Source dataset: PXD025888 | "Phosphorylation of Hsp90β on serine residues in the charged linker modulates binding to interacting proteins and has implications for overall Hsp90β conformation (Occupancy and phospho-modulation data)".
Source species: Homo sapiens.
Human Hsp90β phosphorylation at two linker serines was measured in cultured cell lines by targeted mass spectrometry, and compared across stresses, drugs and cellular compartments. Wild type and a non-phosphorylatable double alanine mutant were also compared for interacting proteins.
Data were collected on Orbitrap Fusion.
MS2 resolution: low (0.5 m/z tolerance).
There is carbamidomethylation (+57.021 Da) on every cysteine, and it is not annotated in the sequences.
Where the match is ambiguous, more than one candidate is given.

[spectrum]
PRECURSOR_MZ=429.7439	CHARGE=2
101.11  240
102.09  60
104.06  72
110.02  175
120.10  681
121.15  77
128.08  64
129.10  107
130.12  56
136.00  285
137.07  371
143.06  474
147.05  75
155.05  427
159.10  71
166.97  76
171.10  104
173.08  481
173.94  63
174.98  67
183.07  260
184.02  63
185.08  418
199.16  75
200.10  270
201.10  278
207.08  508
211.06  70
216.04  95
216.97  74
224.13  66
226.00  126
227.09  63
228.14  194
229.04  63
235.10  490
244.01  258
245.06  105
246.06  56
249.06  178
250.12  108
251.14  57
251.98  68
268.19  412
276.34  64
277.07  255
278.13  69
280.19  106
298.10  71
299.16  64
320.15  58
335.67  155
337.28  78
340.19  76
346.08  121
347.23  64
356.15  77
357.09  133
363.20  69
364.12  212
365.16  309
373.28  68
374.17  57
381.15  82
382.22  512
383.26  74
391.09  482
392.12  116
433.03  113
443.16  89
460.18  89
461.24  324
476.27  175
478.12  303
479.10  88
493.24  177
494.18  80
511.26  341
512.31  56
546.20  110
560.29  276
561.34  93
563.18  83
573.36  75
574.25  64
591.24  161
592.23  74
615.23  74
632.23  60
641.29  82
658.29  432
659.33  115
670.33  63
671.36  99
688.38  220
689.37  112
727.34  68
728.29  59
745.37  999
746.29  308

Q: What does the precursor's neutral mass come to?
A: The neutral mass is 857.473 Da, from (m/z − 1.00728) × 2.

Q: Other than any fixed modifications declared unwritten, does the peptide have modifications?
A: Yes, it carries a heavy SILAC label on K7.

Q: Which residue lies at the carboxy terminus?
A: The residue is lysine (K).

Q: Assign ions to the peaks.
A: 155.05 y1 +K(+8), 268.19 y2 +L, 382.22 y3 +N, 511.26 y4 +E, 658.29 y5 +F, 745.37 y6 +S, 201.10 b2 +IS, 591.24 b5 +FEN, 137.07 y1-18, 493.24 y4-18, 641.29 y5-17, 727.34 y6-18, 183.07 b2-18, 173.08 a2, 320.15 a3, 364.12 y3-18 or y6-18^2, 120.10 F immonium, 383.26 y3 iso1, 512.31 y4 iso1, 592.23 b5 iso1, 659.33 y5 iso1, 746.29 y6 iso1

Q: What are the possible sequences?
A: ISFENLK(+8) (almost certain)

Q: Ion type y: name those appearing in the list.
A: y1, y2, y3, y4, y5 and y6.

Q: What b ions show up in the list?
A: b2 and b5.